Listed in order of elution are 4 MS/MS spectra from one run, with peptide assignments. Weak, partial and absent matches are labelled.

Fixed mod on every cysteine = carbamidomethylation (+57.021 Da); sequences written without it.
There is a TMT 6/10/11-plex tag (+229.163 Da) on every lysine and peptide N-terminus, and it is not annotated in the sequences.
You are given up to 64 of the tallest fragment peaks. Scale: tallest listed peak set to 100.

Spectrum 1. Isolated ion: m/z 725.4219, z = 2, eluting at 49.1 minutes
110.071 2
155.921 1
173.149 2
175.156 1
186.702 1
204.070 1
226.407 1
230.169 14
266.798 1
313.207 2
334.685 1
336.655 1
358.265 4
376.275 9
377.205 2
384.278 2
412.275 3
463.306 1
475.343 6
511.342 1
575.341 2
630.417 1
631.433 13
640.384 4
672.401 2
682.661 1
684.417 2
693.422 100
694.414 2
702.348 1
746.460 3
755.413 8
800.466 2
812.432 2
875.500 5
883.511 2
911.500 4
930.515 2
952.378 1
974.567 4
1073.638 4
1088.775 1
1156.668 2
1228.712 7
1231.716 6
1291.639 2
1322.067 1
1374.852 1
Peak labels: no assignments
Sequence: no reliable match

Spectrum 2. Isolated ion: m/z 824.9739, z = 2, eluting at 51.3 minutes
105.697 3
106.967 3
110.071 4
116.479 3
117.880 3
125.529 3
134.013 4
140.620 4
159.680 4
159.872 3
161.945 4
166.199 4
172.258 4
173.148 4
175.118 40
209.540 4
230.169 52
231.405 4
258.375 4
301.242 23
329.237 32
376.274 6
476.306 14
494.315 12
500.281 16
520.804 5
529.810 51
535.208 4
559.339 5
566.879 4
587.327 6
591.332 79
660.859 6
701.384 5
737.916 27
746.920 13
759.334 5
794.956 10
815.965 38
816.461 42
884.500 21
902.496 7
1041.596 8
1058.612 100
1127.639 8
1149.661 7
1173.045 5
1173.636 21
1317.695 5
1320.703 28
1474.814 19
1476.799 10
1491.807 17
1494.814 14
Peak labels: no assignments
Sequence: no confident match

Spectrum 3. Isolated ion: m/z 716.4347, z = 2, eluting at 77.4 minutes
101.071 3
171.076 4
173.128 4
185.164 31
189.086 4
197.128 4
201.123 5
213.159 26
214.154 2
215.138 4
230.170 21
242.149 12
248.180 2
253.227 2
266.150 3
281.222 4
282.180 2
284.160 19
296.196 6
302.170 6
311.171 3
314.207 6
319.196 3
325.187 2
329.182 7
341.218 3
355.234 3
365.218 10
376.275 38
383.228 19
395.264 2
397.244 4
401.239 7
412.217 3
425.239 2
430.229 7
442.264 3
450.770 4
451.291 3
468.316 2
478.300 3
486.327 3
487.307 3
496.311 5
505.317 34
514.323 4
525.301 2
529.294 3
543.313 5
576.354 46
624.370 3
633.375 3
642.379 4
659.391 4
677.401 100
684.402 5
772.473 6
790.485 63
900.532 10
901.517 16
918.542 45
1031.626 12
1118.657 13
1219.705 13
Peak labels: no assignments
Sequence: unknown

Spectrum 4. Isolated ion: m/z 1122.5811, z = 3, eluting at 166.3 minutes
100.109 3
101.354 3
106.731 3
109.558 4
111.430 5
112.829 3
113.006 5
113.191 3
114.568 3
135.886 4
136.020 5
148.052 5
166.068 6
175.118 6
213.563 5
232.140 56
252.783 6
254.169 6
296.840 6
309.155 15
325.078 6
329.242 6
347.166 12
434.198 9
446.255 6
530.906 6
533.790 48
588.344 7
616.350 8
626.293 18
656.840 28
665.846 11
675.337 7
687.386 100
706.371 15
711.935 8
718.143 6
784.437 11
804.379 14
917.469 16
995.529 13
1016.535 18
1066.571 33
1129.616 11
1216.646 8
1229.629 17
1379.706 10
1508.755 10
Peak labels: no assignments
Sequence: none found

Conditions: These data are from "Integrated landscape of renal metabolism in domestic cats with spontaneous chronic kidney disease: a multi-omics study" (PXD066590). The sample material stems from Felis catus. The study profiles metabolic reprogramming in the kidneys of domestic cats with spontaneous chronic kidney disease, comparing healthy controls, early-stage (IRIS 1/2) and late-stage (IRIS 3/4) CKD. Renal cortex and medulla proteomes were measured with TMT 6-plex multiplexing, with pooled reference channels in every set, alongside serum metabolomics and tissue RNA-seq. Recorded for this sample: material: kidney cortex. The protease used was trypsin. Instrument of acquisition: Orbitrap Fusion Lumos.